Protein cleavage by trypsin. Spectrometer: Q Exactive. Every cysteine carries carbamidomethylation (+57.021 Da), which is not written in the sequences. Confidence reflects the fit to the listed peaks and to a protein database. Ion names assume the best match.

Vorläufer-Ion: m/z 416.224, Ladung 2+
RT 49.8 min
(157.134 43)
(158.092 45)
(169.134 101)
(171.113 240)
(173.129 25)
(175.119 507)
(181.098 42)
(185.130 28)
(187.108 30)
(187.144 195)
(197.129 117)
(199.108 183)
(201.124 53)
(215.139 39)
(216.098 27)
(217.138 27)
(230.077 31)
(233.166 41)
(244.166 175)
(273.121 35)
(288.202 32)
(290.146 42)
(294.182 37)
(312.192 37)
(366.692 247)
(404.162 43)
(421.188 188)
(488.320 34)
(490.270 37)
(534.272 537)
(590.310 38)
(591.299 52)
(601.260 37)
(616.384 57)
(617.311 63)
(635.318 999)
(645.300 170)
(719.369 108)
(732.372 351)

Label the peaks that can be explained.
158.092 → y1-NH3
169.134 → a2
171.113 → int PT-CO
175.119 → y1
181.098 → int PT-H2O
187.144 → int TL-CO
197.129 → b2
199.108 → int PT
215.139 → int TL
273.121 → y2-NH3
290.146 → y2
294.182 → int PTL-H2O
312.192 → int PTL
366.692 → y6^2+
404.162 → y3-NH3
421.188 → y3
534.272 → y4
617.311 → y5-H2O
635.318 → y5
732.372 → y6

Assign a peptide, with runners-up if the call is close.
VPTLMDR (0.99)

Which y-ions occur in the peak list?
y1, y2, y3, y4, y5 and y6.

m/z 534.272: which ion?
The peak at m/z 534.272 is y4: the last 4 residues (LMDR), charge 1+.

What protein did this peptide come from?
SCP domain-containing protein (THAPSDRAFT_20786, B8BQN4, Thalassiosira pseudonana), residues 559 to 565.